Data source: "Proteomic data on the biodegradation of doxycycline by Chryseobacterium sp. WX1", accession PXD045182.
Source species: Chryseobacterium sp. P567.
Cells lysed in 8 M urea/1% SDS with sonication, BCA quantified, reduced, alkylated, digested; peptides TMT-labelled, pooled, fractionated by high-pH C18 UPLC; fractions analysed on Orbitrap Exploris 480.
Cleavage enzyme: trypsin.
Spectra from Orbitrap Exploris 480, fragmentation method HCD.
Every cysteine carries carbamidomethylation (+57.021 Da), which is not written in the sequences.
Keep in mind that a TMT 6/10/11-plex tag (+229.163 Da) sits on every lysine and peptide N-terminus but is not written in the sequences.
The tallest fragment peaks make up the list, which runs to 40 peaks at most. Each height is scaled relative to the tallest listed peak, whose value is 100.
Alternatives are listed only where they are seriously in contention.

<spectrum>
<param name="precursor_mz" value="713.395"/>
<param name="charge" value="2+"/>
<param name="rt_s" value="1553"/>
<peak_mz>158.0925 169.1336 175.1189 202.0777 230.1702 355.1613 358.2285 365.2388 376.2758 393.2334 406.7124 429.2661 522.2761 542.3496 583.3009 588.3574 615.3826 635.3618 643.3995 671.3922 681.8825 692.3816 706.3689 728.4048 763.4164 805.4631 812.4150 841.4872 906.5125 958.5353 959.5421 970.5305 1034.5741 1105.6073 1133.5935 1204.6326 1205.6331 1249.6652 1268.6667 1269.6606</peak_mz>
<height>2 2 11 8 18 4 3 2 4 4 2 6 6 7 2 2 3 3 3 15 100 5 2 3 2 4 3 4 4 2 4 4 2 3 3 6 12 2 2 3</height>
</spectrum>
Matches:
1. THDIDIVIDR 0.90
Modified residues: only the fixed ones
Molecular formula: C59[13C]4H105N16[15N]O20
Backbone bonds with an ion: 4 of 9
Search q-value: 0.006
Measured neutral mass: 1424.775 Da
Stretches of unproven order: T1-H2, I4-D5, I6-D9
Matched peaks: 158.09 (y1-NH3), 175.12 (y1), 230.17 (intact tag), 583.30 (b3), 615.38 (y5), 958.54 (y8)